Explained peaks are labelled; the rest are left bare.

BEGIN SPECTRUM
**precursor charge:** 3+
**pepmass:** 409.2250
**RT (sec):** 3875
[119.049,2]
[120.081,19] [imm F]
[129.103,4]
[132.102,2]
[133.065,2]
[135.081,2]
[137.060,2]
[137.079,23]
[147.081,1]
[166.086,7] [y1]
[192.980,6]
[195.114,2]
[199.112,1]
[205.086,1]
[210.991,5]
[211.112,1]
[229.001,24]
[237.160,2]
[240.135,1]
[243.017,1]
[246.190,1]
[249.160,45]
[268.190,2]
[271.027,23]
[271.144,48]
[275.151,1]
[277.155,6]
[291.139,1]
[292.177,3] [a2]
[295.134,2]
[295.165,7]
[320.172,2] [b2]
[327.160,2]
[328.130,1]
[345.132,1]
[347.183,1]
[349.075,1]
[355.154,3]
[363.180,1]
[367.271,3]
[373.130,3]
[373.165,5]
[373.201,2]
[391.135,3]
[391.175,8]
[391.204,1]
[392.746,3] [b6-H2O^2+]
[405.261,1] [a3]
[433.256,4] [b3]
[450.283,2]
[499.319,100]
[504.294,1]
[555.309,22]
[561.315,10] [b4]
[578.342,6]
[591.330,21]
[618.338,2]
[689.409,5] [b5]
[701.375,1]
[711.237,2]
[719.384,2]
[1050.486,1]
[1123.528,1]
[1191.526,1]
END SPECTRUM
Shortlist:
  RYLQKIEEF | good
Modified residues: none; Formula: C57H88N14O16; Precursor error: +2.4 ppm; Protein: Voltage-gated potassium channel regulatory subunit KCNG1 (KCNG1, Q9UIX4); Observed mass: 1224.653 Da

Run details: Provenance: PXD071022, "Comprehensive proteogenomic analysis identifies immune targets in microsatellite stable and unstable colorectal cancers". The sample comes from Homo sapiens. Conditions of this sample: material: primary tumor tissue (sigmoid colon); clinical group: colon adenocarcinoma; extract: HLA class I peptides (W6/32 immunoprecipitation). Digestion: none; peptides measured without protease treatment. The instrument used was Orbitrap Ascend.